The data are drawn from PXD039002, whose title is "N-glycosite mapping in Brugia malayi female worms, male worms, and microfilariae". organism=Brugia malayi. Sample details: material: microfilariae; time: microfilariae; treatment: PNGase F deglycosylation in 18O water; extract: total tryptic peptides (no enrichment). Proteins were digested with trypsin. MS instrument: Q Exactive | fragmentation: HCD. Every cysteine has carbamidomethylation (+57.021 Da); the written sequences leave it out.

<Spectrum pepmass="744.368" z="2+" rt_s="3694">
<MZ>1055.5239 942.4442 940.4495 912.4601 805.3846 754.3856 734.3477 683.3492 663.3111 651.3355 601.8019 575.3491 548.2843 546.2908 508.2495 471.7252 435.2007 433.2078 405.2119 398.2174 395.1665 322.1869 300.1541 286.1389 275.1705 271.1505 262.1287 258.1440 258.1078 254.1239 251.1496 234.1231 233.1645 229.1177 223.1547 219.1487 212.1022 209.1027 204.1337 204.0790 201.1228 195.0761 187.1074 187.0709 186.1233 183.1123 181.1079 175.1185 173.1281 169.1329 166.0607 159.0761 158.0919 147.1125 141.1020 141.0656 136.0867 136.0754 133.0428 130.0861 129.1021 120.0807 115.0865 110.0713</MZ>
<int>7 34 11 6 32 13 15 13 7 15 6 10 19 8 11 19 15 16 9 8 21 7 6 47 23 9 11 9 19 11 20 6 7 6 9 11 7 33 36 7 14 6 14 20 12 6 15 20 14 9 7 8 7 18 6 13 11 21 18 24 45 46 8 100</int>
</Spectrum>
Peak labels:
ion	m/z
y1	147.11
y2	204.13
y3	275.17
y4	435.20
y5	548.28
y6	663.31
y7	734.35
y8	805.38
y9	942.44
y9(2+)	471.73
y10	1055.52
y11(2+)	601.80
y12(2+)	651.34
b2	187.07
b3	286.14
b4	433.21
b5	546.29
b6	683.35
b7	754.39
b9	940.45
y1-H2O	129.10
y1-NH3	130.09
y2-H2O	186.12
y2-NH3	187.11
a2	159.08
a3	258.14
a4	405.21
a9	912.46
internal HA-CO	181.11
internal DL-CO	201.12
internal HA	209.10
internal LH-CO	223.15
internal DL	229.12
internal LH	251.15
internal AAD	258.11
internal ADL	300.15
internal LHA	322.19
internal HAAD	395.17
internal FLH	398.22
imm. H	110.07
imm. F	120.08
imm. C(cam)	133.04
Best match: ADVFLHAADLCAGK (confidence 99%)
Molecular formula: C65H102N18O20S | Calculated mass: 1486.7238 Da | Backbone bonds with an ion: 12 of 13 | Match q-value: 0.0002 | Protein: Multifunctional fusion protein (Bma-alh-6, A0A0J9Y7J2) | Protein's organism: Brugia malayi